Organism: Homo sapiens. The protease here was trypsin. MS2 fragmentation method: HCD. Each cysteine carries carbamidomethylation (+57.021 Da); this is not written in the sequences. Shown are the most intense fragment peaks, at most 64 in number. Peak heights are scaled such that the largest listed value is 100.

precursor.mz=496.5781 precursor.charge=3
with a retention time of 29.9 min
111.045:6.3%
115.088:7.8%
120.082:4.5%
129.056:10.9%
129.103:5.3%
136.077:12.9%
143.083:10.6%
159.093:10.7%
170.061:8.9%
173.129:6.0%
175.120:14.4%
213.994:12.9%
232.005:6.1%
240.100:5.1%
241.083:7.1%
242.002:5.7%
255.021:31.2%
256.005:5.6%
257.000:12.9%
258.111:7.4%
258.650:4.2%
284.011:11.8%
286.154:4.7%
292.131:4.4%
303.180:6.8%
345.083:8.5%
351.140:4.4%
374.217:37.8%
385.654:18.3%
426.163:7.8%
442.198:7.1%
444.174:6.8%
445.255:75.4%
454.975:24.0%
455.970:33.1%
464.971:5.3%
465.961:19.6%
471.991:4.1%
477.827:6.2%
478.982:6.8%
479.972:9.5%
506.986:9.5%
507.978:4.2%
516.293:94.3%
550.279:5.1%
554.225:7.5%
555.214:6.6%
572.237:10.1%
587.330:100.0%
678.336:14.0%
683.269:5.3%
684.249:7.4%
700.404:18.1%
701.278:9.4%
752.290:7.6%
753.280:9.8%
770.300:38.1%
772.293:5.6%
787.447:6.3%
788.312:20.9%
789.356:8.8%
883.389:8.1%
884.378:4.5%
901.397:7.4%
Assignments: 175.120 [y1] | 303.180 [y2] | 374.217 [y3] | 445.255 [y4] | 516.293 [y5] | 258.650 [y5²⁺] | 587.330 [y6] | 787.447 [y8] | 444.174 [b4] | 572.237 [b5] | 701.278 [b6] | 788.312 [b7] | 901.397 [b8] | 286.154 [y2-NH3] | 426.163 [b4-H2O] | 554.225 [b5-H2O] | 555.214 [b5-NH3] | 683.269 [b6-H2O] | 684.249 [b6-NH3] | 770.300 [b7-H2O] | 883.389 [b8-H2O] | 884.378 [b8-NH3] | 115.088 [internal AA-CO] | 143.083 [internal AA] | 240.100 [internal EQ-H2O] | 258.111 [internal EQ]
Peptide: QGEEQESLAAAAQR
Posterior probability: 0.95
Alternative assignments: none found
PTMs: none | Chemical formula: C59H98N20O25 | Calculated monoisotopic mass: 1486.7012 Da | Mass error: +7.6 ppm | Intensity explained: 57% | Bonds covered: 10 of 13 | Protein's organism: Homo sapiens | Measured neutral mass: 1486.712 Da